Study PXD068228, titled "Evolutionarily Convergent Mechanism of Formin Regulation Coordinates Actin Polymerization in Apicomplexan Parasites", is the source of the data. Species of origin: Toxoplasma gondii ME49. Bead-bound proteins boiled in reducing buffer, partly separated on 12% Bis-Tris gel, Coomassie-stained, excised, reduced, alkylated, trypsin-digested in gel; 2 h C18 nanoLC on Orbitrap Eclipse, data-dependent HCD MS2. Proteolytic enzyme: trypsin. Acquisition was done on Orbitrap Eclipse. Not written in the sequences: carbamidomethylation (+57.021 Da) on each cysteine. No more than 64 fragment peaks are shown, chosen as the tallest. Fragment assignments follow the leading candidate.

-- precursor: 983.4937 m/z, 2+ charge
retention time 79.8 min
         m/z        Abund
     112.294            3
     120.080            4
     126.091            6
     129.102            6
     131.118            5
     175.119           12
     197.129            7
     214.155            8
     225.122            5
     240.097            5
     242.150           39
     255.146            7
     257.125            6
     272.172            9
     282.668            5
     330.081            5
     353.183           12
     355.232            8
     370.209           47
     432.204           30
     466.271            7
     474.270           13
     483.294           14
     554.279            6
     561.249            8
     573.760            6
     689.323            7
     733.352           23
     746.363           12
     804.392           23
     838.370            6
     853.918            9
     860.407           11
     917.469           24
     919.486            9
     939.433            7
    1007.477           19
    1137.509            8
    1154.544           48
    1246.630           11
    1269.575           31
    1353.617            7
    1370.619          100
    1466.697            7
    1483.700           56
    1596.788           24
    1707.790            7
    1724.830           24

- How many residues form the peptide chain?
  16 residues long.

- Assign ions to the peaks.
  120.08 imm. F
175.12 y1
214.16 a2
225.12 b2-NH3
242.15 b2
257.13 int. QQ
353.18 b3-NH3
355.23 int. QLI
370.21 b3
432.20 y3
466.27 b4-NH3
483.29 b4
561.25 y4
733.35 y12-H2O^2
746.36 y6
853.92 y14-H2O^2
860.41 y7
1007.48 y8
1137.51 y9-NH3
1154.54 y9
1269.58 y10
1370.62 y11
1483.70 y12
1596.79 y13
1724.83 y14

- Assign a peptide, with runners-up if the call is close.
  IQQLITDFFNGKEPCR
Assignment confidence: 95%

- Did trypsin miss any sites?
  It contains 1, located after K12.

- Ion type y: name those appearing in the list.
  y1, y3, y4, y6, y7, y8, y9, y10, y11, y12, y13 and y14.